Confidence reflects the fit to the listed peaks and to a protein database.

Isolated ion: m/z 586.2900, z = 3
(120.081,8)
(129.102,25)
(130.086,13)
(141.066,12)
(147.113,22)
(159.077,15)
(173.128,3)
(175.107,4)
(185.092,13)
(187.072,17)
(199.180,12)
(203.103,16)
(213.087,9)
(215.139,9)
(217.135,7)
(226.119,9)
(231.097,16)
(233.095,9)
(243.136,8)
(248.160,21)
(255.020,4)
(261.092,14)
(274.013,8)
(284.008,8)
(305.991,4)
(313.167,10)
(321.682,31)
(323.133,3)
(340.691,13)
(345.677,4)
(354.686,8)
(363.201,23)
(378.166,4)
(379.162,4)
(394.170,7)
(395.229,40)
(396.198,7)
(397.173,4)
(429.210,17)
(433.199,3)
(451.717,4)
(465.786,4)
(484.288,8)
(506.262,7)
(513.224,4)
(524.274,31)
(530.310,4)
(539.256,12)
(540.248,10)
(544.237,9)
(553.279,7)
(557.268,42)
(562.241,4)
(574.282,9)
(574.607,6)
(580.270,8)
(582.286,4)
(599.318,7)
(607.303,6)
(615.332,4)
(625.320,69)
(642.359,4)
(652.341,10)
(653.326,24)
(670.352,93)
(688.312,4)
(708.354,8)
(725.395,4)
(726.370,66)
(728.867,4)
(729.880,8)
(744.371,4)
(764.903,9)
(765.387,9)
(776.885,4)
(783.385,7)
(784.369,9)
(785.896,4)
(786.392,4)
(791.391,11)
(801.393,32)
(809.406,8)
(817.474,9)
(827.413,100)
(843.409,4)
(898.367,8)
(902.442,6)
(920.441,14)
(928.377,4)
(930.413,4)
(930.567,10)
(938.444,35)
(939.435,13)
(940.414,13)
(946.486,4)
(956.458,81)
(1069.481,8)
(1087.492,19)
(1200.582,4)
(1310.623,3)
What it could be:
1. [Carbamyl]-QEKQLMETTTEFTK (fairly high, 90%)
Chemical formula: C74H121N19O28S
Calculated monoisotopic mass: 1755.8349 Da
Mass error: +7.5 ppm
Intensity explained: 68%
Bond coverage: 12 of 13
Observed mass: 1755.848 Da
Stretches of unproven order: Q1-E2
Matched peaks:
- 120.08: imm. F
- 129.10: y1-H2O
- 130.09: y1-NH3
- 147.11: y1
- 175.11: TT-CO internal
- 185.09: TT-H2O internal
- 203.10: TT internal
- 213.09: ET-H2O internal
- 231.10: ET internal
- 233.10: ME-CO internal
- 248.16: y2
- 261.09: ME internal
- 313.17: y5 2+
- 354.69: y6-H2O 2+
- 378.17: TEF internal
- 395.23: y3
- 429.21: b3
- 506.26: y4-H2O
- 524.27: y4
- 539.26: b4-H2O
- 557.27: b4
- 607.30: y5-H2O
- 625.32: y5
- 642.36: a5
- 652.34: b5-H2O
- 653.33: b5-NH3
- 670.35: b5
- 708.35: y6-H2O
- 726.37: y6
- 728.87: y12 2+
- 783.39: b6-H2O
- 784.37: b6-NH3
- 801.39: b6
- 809.41: y7-H2O
- 827.41: y7
- 938.44: y8-H2O
- 939.44: y8-NH3
- 956.46: y8
- 1069.48: y9-H2O
- 1087.49: y9
- 1200.58: y10
- 1310.62: y11-H2O

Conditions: The sample under study is from Homo sapiens. Dissociation method: HCD.